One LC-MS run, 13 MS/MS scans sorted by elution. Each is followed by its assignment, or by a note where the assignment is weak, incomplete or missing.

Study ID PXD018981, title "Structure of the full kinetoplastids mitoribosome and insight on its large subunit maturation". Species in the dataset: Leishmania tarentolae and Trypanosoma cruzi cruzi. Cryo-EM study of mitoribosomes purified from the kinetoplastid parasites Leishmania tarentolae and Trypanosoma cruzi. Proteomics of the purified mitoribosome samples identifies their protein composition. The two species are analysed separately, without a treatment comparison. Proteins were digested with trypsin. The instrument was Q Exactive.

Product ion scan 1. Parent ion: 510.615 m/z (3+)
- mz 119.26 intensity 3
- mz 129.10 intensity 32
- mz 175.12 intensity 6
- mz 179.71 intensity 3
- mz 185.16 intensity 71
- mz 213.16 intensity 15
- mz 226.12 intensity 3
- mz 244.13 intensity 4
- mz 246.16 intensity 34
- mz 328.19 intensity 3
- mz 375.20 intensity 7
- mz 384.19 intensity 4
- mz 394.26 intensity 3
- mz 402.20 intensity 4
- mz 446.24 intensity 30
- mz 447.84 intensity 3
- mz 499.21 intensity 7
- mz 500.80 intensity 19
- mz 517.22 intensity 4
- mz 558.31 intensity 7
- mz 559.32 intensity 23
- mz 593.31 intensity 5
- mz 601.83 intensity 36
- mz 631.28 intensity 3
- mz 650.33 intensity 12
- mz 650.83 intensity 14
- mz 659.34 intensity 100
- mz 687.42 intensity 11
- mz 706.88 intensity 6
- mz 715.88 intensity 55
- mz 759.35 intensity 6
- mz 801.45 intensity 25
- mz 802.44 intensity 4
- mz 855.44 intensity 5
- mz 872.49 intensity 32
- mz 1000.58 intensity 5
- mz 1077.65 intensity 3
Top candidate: VLDSDKANKLAEAR (0.99)
Labelled peaks: y1 (175.12) | a2 (185.16) | b2 (213.16) | int(DK) (244.13) | y2 (246.16) | b3 (328.19) | y3 (375.20) | int(SDKA) (402.20) | y4 (446.24) | y9^2 (500.80) | y10^2 (558.31) | y5 (559.32) | y11-17^2 (593.31) | y11^2 (601.83) | y12-18^2 (650.33) | y12-17^2 (650.83) | y12^2 (659.34) | y6 (687.42) | y13-18^2 (706.88) | y13^2 (715.88) | y7 (801.45) | y8 (872.49) | y9 (1000.58)

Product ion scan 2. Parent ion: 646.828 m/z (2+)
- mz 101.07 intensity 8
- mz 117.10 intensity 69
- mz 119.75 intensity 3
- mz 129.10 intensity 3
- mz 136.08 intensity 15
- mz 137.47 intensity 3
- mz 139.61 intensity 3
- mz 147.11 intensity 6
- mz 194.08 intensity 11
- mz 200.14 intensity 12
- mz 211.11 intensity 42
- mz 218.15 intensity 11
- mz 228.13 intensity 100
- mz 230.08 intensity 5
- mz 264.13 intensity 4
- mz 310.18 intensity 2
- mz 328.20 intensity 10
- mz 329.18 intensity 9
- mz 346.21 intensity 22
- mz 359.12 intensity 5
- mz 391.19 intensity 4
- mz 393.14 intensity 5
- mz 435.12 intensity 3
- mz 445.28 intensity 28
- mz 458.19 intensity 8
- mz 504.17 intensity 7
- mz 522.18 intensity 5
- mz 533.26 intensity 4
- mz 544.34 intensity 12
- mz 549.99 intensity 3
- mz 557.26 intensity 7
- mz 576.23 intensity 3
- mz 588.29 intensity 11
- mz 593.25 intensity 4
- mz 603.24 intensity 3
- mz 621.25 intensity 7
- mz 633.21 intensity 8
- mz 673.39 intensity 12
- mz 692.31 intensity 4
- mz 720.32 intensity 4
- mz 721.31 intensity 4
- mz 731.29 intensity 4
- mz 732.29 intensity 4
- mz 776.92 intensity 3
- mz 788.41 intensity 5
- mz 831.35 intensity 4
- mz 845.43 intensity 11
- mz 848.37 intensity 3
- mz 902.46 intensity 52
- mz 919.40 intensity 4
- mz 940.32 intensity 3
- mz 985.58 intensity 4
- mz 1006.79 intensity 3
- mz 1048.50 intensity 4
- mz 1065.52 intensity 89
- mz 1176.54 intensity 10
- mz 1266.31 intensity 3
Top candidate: VQYGGDEVVQAK (0.99)
Labelled peaks: immonium Q (101.07) | y1-18 (129.10) | immonium Y (136.08) | y1 (147.11) | a2 (200.14) | b2-17 (211.11) | y2 (218.15) | b2 (228.13) | int(GGD) (230.08) | y3-18 (328.20) | y3-17 (329.18) | y3 (346.21) | int(GGDE) (359.12) | int(YGGD) (393.14) | y4 (445.28) | y10^2 (533.26) | y5 (544.34) | y11-18^2 (588.29) | b6-17 (603.24) | y6 (673.39) | y7 (788.41) | b8-17 (831.35) | y8 (845.43) | y9 (902.46) | y10-17 (1048.50) | y10 (1065.52) | y11-17 (1176.54)

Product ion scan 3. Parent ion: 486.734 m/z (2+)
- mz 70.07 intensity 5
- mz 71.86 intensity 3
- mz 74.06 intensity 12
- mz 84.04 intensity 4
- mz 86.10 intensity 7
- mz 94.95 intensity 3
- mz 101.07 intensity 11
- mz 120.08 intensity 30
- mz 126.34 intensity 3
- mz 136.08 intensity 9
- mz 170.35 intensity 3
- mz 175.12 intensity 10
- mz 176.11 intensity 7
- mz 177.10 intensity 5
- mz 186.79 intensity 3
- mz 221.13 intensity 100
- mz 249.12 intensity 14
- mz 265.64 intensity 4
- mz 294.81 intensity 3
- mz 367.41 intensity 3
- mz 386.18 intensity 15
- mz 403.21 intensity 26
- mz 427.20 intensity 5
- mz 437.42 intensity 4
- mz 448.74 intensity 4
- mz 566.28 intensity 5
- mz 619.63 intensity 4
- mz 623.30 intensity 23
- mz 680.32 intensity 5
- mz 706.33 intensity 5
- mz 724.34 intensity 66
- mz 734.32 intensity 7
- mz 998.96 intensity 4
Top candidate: TFTGYPMR (0.99)
Labelled peaks: immonium P (70.07) | a1 (74.06) | immonium F (120.08) | immonium Y (136.08) | y1 (175.12) | a2 (221.13) | b2 (249.12) | y3-17 (386.18) | y3 (403.21) | y7-18^2 (427.20) | y4 (566.28) | y5 (623.30) | y6-18 (706.33) | y6 (724.34)

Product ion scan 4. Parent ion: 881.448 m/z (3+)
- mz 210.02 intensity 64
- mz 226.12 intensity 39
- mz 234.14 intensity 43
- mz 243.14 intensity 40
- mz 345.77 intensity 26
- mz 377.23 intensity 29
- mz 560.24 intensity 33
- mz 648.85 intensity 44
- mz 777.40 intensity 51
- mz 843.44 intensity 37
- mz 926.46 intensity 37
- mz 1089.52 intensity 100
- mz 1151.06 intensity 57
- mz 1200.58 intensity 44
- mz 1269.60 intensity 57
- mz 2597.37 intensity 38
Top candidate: NKVVRPTLLC(cam)DEQYDYNKTASK (0.90)
Labelled peaks: b2-17 (226.12) | y2 (234.14) | b2 (243.14) | b11^2 (648.85) | b13^2 (777.40) | y8 (926.46) | y9 (1089.52) | y19^2 (1151.06) | y20^2 (1200.58)

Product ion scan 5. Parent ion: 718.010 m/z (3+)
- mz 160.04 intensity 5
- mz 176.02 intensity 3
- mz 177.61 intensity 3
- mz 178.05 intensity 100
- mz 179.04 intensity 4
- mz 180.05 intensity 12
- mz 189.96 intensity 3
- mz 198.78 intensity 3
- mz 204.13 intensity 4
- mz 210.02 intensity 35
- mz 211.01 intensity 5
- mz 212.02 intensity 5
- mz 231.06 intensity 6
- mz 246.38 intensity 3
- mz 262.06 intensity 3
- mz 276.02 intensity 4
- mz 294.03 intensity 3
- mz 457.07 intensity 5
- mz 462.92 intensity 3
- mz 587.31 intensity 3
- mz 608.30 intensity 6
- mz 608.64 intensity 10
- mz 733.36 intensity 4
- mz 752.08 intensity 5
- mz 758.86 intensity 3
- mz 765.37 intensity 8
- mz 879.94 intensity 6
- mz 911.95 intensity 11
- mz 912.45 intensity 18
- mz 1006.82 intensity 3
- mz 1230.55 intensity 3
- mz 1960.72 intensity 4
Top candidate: DDVPPVPTTATYDTEQM(ox)KK (0.60)
Labelled peaks: b2 (231.06) | y16^3 (608.30) | y16^3 M+1 (608.64) | y13^2 (765.37) | y16^2 (911.95) | y16^2 M+1 (912.45) | y10 (1230.55)

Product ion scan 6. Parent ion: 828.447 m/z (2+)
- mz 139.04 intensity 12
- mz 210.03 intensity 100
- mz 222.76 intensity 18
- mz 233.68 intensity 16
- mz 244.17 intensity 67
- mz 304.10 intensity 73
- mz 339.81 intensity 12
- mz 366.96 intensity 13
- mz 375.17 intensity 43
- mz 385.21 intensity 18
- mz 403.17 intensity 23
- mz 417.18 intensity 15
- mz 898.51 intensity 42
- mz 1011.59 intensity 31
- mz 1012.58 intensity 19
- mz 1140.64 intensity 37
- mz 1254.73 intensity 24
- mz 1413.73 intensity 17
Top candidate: MGDVLEINNAKVQPK (0.90)
Labelled peaks: y2 (244.17) | b3 (304.10) | a4 (375.17) | int(GDVL) (385.21) | b4 (403.17) | y8 (898.51) | y9 (1011.59) | y10 (1140.64)

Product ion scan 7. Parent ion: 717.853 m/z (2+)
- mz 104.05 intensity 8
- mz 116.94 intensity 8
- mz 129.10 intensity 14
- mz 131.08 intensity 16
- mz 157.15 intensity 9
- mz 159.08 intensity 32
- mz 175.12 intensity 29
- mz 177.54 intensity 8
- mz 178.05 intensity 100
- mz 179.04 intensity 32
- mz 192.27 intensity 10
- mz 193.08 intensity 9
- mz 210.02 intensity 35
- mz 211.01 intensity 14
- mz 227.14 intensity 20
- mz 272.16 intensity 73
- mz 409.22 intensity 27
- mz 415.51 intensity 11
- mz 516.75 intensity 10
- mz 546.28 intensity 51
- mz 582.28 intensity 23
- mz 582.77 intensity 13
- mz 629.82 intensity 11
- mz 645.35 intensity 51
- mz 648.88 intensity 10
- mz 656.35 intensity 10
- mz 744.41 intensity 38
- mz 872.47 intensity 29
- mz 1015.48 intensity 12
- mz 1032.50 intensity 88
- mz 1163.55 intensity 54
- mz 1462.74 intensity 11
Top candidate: SALMC(cam)QVVHYAR (0.99)
Labelled peaks: immonium M (104.05) | a2 (131.08) | b2 (159.08) | y1 (175.12) | b3 (272.16) | y3 (409.22) | y8^2 (516.75) | y4 (546.28) | y9^2 (582.28) | y5 (645.35) | y6 (744.41) | y7 (872.47) | y8-17 (1015.48) | y8 (1032.50)

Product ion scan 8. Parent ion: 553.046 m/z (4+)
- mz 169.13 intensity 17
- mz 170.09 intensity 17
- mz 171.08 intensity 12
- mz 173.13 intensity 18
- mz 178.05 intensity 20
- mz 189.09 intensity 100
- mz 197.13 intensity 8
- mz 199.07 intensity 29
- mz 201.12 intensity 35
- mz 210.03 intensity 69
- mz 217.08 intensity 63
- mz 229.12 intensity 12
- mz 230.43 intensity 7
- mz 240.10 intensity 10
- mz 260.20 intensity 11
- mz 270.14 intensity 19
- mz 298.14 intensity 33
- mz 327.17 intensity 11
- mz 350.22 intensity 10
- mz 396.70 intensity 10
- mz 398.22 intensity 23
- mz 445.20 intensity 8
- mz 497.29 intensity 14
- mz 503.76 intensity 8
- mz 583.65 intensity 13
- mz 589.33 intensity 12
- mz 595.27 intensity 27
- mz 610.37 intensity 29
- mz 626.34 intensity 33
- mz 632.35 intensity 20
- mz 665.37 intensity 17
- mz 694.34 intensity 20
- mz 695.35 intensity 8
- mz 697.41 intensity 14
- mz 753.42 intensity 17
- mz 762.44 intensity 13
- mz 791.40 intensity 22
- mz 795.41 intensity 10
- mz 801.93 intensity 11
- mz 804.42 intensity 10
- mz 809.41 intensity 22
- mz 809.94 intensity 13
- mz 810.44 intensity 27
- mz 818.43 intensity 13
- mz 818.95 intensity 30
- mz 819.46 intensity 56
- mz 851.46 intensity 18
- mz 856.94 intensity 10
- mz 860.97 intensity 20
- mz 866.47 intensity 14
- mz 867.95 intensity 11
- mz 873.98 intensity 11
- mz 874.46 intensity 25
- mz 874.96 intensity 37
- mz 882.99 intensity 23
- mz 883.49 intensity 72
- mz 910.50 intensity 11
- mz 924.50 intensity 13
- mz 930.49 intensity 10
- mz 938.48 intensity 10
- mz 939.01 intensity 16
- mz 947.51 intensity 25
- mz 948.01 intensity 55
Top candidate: DTVEQNEALLRRPYYTLK (0.90)
Labelled peaks: a2 (189.09) | b2-18 (199.07) | b2 (217.08) | y2 (260.20) | b3-18 (298.14) | b4 (445.20) | y11^2 (697.41) | y12-17^2 (753.42) | y13-18^2 (809.94) | y13-17^2 (810.44) | y13^2 (818.95) | y13^2 M+1 (819.46) | y14-18^2 (873.98) | y14-17^2 (874.46) | y14-17^2 M+1 (874.96) | y14^2 (882.99) | y15-17^2 (939.01) | y15^2 (947.51) | y15^2 M+1 (948.01)

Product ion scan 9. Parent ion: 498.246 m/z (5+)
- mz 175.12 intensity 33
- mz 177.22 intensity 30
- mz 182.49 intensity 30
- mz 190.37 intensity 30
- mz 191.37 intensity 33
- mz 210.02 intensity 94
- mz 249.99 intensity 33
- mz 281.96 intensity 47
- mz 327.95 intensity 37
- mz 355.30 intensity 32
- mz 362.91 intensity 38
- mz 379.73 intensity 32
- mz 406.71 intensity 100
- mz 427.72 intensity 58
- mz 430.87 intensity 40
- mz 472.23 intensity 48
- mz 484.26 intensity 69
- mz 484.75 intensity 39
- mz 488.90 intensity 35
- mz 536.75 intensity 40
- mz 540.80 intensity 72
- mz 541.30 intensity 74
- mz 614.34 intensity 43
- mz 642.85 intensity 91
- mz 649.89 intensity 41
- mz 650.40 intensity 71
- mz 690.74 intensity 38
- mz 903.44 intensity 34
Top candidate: HTPHPLEMEMGFLLEREHQR (0.90)
Labelled peaks: y1 (175.12) | b7^2 (406.71) | y6^2 (427.72) | b8^2 (472.23) | y7^2 (484.26) | b9^2 (536.75) | y8^2 (540.80) | y8^2 M+1 (541.30) | y9^2 (614.34) | y10^2 (642.85)

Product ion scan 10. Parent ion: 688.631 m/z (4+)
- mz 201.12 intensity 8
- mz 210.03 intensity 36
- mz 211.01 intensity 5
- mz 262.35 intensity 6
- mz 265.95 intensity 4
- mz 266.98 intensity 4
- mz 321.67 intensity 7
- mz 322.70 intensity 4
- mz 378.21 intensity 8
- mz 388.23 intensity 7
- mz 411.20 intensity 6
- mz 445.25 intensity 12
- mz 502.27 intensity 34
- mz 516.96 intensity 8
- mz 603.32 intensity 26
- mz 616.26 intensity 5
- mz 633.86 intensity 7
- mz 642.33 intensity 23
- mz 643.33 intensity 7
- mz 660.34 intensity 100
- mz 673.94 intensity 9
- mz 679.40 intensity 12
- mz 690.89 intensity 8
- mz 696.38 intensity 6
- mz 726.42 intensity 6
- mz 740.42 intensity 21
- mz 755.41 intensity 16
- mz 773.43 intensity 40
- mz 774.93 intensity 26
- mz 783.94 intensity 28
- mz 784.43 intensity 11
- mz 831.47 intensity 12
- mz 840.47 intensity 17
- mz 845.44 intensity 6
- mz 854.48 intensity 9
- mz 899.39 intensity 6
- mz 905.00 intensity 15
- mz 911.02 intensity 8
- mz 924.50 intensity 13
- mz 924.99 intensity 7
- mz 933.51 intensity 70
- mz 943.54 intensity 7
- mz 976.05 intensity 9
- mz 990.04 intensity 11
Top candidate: ASPLARKTAQELNVSLEGIIGTGGGVGR (0.90)
Labelled peaks: int(SL) (201.12) | y8-18^2 (321.67) | y9-18^2 (378.21) | y4 (388.23) | y5 (445.25) | y6 (502.27) | y7 (603.32) | b12^2 (633.86) | y8-18 (642.33) | y8-17 (643.33) | y8 (660.34) | b13^2 (690.89) | b14^2 (740.42) | y9-18 (755.41) | y9 (773.43) | b15-18^2 (774.93) | b15^2 (783.94) | b16-18^2 (831.47) | b16^2 (840.47) | b17^2 (905.00) | b18-18^2 (924.50) | b18-17^2 (924.99) | b18^2 (933.51) | y11 (943.54) | b19^2 (990.04)

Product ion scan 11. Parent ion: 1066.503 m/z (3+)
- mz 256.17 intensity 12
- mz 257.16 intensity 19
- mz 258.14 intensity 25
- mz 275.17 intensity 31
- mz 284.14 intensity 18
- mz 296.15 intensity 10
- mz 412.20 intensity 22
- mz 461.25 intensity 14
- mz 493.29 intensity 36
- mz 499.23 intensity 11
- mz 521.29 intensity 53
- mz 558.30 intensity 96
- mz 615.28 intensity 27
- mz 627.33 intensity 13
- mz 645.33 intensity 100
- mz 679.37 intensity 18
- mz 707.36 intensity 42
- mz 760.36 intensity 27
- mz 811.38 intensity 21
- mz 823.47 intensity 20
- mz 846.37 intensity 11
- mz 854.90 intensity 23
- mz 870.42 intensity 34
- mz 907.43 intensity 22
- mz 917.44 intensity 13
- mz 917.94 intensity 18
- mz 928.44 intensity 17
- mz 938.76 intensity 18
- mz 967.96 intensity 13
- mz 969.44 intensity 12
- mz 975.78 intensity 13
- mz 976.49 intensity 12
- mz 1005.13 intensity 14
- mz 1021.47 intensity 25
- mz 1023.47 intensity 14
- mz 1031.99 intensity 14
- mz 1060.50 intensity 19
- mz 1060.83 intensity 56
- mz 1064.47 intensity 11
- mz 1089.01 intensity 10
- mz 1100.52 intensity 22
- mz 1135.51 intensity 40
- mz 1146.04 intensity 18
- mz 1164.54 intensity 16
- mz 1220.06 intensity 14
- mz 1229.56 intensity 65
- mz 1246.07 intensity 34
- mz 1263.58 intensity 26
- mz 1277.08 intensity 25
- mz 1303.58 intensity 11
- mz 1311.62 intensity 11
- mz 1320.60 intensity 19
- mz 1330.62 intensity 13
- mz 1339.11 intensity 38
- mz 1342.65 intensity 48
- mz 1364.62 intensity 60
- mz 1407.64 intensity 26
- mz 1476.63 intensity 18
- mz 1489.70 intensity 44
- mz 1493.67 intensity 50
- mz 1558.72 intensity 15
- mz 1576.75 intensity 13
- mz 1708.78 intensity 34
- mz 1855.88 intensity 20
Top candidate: LAAQHWYTEELFSKETQNNFDSPWQK (0.99)
Labelled peaks: b3 (256.17) | y2-18 (257.16) | y2-17 (258.14) | y2 (275.17) | int(PW) (284.14) | int(PWQ) (412.20) | y3 (461.25) | a5 (493.29) | int(SPWQ) (499.23) | b5 (521.29) | y4 (558.30) | b10^2 (615.28) | y5-18 (627.33) | y5 (645.33) | a6 (679.37) | b6 (707.36) | y6 (760.36) | y13^2 (811.38) | y14^2 (854.90) | b7 (870.42) | y7 (907.43) | b15^2 (917.44) | b15^2 M+1 (917.94) | y15^2 (928.44) | b16^2 (967.96) | y24^3 (1005.13) | y8 (1021.47) | b17-17^2 (1023.47) | b17^2 (1031.99) | p-18^3 (1060.50) | p-17^3 (1060.83) | b18^2 (1089.01) | b9 (1100.52) | y9 (1135.51) | b19^2 (1146.04) | y19^2 (1164.54) | b10 (1229.56) | y20^2 (1246.07) | y10 (1263.58) | b21^2 (1277.08) | b22-18^2 (1311.62) | b22^2 (1320.60) | y21-17^2 (1330.62) | y21^2 (1339.11) | b11 (1342.65) | y11 (1364.62) | y22^2 (1407.64) | y12-17 (1476.63) | b12 (1489.70) | y12 (1493.67) | b13-18 (1558.72) | b13 (1576.75) | y14 (1708.78) | y15 (1855.88)

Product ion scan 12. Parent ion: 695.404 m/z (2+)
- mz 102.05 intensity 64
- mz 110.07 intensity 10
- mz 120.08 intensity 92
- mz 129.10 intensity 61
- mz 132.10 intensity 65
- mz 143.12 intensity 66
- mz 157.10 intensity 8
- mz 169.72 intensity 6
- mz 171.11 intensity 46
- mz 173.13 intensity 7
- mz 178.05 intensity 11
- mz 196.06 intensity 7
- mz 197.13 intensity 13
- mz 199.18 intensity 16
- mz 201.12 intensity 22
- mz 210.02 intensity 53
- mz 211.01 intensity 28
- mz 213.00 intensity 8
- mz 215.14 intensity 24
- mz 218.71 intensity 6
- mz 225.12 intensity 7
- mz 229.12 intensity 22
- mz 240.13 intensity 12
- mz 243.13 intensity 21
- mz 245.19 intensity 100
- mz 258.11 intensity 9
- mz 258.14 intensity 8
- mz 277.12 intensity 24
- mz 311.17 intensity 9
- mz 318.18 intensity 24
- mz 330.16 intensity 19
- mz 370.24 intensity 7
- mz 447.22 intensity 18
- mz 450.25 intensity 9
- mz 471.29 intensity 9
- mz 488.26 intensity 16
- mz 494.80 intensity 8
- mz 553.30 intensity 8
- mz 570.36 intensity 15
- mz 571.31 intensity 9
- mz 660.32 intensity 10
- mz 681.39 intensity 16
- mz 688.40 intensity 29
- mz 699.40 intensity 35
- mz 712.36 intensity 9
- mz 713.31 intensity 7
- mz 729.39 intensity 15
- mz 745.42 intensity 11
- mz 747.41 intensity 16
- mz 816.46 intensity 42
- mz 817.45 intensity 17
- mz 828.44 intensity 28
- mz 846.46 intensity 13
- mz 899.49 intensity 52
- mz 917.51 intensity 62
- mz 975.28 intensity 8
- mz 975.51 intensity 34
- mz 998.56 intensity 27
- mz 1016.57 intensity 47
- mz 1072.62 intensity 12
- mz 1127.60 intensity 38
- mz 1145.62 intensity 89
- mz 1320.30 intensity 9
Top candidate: GLFEKLGATVELI (0.99)
Labelled peaks: immonium E (102.05) | immonium F (120.08) | y1 (132.10) | a2 (143.12) | b2 (171.11) | int(TV-28) (173.13) | int(TV) (201.12) | int(EL-28) (215.14) | int(EL-18) (225.12) | int(VE) (229.12) | int(EK-18) (240.13) | int(EL) (243.13) | y2 (245.19) | int(EK) (258.14) | int(FE) (277.12) | b3 (318.18) | int(TVE) (330.16) | b4 (447.22) | b9-18^2 (450.25) | b6 (688.40) | b7 (745.42) | b8 (816.46) | b9-18 (899.49) | b9 (917.51) | b10-18 (998.56) | b10 (1016.57) | y10 (1072.62) | b11-18 (1127.60) | b11 (1145.62)

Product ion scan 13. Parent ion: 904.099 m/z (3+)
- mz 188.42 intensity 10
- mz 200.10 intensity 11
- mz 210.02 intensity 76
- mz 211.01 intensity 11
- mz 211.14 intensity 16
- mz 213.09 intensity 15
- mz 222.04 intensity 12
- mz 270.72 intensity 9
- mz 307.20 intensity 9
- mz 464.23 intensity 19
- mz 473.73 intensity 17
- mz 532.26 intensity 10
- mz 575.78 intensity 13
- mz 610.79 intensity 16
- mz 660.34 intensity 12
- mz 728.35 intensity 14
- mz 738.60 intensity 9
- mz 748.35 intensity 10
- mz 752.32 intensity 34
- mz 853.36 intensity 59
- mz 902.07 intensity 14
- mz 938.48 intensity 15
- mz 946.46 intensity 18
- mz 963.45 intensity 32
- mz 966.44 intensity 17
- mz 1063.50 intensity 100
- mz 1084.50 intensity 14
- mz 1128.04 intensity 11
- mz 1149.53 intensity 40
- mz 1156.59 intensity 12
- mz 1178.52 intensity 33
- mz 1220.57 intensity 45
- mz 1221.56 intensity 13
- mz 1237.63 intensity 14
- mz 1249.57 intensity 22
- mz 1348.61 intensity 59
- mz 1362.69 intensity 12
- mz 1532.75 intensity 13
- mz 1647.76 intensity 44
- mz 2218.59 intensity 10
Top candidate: (pyro)-QSPDPIDRAWAQLADPITGC(cam)AWMK (0.90)
Labelled peaks: int(AQ) (200.10) | int(PI) (211.14) | int(PD) (213.09) | y3 (464.23) | y9^2 (532.26) | b11^2 (610.79) | y6 (752.32) | y7 (853.36) | b9 (963.45) | y8 (966.44) | y9 (1063.50) | b10 (1149.53) | y10 (1178.52) | b11 (1220.57) | y11 (1249.57) | b12 (1348.61) | b14 (1532.75) | b15 (1647.76)